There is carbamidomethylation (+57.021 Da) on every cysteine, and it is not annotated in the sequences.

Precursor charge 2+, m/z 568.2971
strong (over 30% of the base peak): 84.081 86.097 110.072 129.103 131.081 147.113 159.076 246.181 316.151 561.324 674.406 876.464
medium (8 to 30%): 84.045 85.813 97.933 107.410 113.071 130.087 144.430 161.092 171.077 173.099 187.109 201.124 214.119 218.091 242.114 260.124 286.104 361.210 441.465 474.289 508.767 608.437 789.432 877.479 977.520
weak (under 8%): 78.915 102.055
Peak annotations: 147.113 y1+ | 246.181 y2+ | 361.210 y3+ | 474.289 y4+ | 561.324 y5+ | 674.406 y6+ | 789.432 y7+ | 876.464 y8+ | 977.520 y9+ | 159.076 b2+ | 260.124 b3+ | 129.103 y1-H2O+ | 130.087 y1-NH3+ | 508.767 y10-H2O++ | 242.114 b3-H2O+ | 131.081 a2+ | 201.124 internal IS | 316.151 internal SDI | 84.081 imm. K-NH3 | 86.097 imm. L/I
Best match: TGTSDISLDVK
Reliability: 99%
Modifications: none; Calculated monoisotopic mass: 1134.5768 Da; Precursor error: +2.5 ppm; Observed mass: 1134.580 Da; Order not fixed by the main ion series: T1-G2

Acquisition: Sample: Nematostella vectensis. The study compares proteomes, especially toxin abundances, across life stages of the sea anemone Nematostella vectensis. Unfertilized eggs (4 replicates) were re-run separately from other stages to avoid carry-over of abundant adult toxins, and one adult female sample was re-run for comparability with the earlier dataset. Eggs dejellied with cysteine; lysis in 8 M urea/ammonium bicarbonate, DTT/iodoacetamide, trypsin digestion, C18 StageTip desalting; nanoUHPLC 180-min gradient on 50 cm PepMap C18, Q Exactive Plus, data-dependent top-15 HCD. Proteins were digested with trypsin. MS2 fragmentation method: HCD.